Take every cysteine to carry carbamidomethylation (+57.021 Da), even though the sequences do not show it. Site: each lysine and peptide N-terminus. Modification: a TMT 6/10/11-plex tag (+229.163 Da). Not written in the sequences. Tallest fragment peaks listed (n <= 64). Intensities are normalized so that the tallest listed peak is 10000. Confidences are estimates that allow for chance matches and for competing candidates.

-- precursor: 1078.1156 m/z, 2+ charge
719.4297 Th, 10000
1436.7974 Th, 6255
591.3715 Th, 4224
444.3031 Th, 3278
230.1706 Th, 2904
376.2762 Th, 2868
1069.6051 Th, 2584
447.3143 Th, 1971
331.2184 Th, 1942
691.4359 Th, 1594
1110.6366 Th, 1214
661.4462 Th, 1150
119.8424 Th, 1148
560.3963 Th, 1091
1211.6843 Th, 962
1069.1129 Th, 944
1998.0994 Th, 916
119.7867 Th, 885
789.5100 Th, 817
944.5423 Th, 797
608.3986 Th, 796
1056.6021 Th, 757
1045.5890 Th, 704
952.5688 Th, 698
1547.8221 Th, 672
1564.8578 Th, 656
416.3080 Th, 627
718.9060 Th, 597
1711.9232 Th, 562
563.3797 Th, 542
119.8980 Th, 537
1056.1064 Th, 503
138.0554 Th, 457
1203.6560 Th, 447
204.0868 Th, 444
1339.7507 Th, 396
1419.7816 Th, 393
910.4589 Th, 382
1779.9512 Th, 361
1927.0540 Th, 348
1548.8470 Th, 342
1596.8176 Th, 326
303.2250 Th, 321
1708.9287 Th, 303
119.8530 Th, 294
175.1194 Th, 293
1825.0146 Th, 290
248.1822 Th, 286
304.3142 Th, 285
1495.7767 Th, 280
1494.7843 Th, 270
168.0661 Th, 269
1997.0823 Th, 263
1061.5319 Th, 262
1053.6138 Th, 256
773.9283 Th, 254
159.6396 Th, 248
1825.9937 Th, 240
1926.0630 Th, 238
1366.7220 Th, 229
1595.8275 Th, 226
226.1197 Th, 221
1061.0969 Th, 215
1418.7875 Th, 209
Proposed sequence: TLFQPQTGTYQTLAK
ID confidence: 0.99
Modifications: only the fixed ones; Formula: C93[13C]8H161N21[15N]2O28; Theoretical neutral mass: 2154.2090 Da; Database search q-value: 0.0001; Taxon: Rattus norvegicus
Annotation:
719.4297 Th, 10000 b4
1436.7974 Th, 6255 y11
591.3715 Th, 4224 b3
444.3031 Th, 3278 b2
230.1706 Th, 2904 tag ion
376.2762 Th, 2868 y1
1069.6051 Th, 2584 p-NH3++
447.3143 Th, 1971 y2
331.2184 Th, 1942 b1
691.4359 Th, 1594 a4
1110.6366 Th, 1214 y8
661.4462 Th, 1150 y4
119.8424 Th, 1148 unknown
560.3963 Th, 1091 y3
1211.6843 Th, 962 y9
1069.1129 Th, 944 p-H2O++
1998.0994 Th, 916 unknown
119.7867 Th, 885 unknown
789.5100 Th, 817 y5
944.5423 Th, 797 b6
608.3986 Th, 796 unknown
1056.6021 Th, 757 unknown
1045.5890 Th, 704 b7
952.5688 Th, 698 y6
1547.8221 Th, 672 y12-NH3
1564.8578 Th, 656 y12
416.3080 Th, 627 a2
718.9060 Th, 597 y11++
1711.9232 Th, 562 y13
563.3797 Th, 542 a3
119.8980 Th, 537 unknown
1056.1064 Th, 503 unknown
138.0554 Th, 457 unknown
1203.6560 Th, 447 b9
204.0868 Th, 444 unknown
1339.7507 Th, 396 y10
1419.7816 Th, 393 y11-NH3
910.4589 Th, 382 unknown
1779.9512 Th, 361 b14
1927.0540 Th, 348 unknown
1548.8470 Th, 342 unknown
1596.8176 Th, 326 b12 isotope
303.2250 Th, 321 a1
1708.9287 Th, 303 b13
119.8530 Th, 294 unknown
175.1194 Th, 293 unknown
1825.0146 Th, 290 y14
248.1822 Th, 286 unknown
304.3142 Th, 285 unknown
1495.7767 Th, 280 b11 isotope
1494.7843 Th, 270 b11
168.0661 Th, 269 unknown
1997.0823 Th, 263 unknown
1061.5319 Th, 262 unknown
1053.6138 Th, 256 y7
773.9283 Th, 254 y12-H2O++
159.6396 Th, 248 unknown
1825.9937 Th, 240 unknown
1926.0630 Th, 238 unknown
1366.7220 Th, 229 b10
1595.8275 Th, 226 b12
226.1197 Th, 221 int. QP
1061.0969 Th, 215 unknown
1418.7875 Th, 209 y11-H2O

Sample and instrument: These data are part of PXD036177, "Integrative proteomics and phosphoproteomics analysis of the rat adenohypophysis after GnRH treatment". The specimen is from Rattus norvegicus. The protease here was trypsin. How were the spectra acquired? On Q Exactive HF, using HCD.